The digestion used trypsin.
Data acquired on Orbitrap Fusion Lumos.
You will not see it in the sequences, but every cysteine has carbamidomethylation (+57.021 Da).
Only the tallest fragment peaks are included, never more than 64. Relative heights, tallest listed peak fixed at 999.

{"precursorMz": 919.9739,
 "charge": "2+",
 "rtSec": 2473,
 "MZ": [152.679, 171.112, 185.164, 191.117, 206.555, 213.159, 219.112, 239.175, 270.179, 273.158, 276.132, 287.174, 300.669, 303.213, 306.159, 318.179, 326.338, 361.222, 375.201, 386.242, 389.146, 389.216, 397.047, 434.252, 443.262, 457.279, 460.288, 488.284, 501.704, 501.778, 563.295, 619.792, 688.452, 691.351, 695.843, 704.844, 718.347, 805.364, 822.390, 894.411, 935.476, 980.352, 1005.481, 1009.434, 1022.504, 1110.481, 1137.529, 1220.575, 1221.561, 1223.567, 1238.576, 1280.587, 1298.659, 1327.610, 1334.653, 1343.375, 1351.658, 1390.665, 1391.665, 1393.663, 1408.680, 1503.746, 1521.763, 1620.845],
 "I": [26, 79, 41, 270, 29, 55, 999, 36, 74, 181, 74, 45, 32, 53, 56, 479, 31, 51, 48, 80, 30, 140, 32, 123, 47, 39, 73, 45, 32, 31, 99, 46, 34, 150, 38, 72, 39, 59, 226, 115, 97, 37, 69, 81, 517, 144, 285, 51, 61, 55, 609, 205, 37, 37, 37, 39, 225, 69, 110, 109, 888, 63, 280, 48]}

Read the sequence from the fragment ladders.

The neutral mass is 1837.933 Da for the 2+ precursor at m/z 919.9739.

Reading from the C-terminal end, the y series starts at water plus a proton (19.018):
y2 303.213: +284.195 = a mass that would fit K + R
y3 434.252: +131.039 = M
y4 563.295: +129.043 = E
y5 691.351: +128.056 = Q
y6 822.390: +131.039 = M
y7 935.476: +113.086 = L/I
y8 1022.504: +87.028 = S
y9 1137.529: +115.025 = D
y10 1238.576: +101.047 = T
y11 1351.658: +113.082 = L/I
y12 1408.680: +57.022 = G
y13 1521.763: +113.083 = L/I
y14 1620.845: +99.082 = V
What remains between the final y ion and the whole peptide (MH+)? 218.10 = a mass that would fit A + F

b series from the N-terminal end, starting value H+ (1.007):
b2 219.112: +218.105 = a mass that would fit A + F
b3 318.179: +99.067 = V
b5 488.284: +170.105 = a mass that would fit A + V, or G + L/I

Combined: <218.105>VLGLTDSLMQEM<284.195>. These steps give only the mass of each gap. L stands for leucine or isoleucine, which have the same mass.

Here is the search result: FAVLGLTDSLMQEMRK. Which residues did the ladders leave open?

218.105 Da is FA, whose residues add up to 218.106.
284.195 Da is RK, whose residues add up to 284.196.
Whole peptide: calculated 1837.943 Da, measured 1837.933.

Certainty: high, 99%
Identified fragments:
219.112 b2
1408.680 y12
1238.576 y10
1022.504 y8
318.179 b3
1137.529 y9
1521.763 y13
191.117 a2
822.390 y6
1351.658 y11
691.351 y5
434.252 y3
1391.665 y12-NH3
563.295 y4
935.476 y7
171.112 int(AV)
270.179 int(VLG)
460.288 a5
704.844 y12++
1005.481 y8-NH3
1390.665 y12-H2O
1503.746 y13-H2O
1221.561 y10-NH3
805.364 y6-NH3
213.159 int(VL)
303.213 y2
1220.575 y10-H2O
1620.845 y14
619.792 y10++
488.284 b5
185.164 int(VL-CO)
695.843 y12-H2O++
389.146 int(MQE)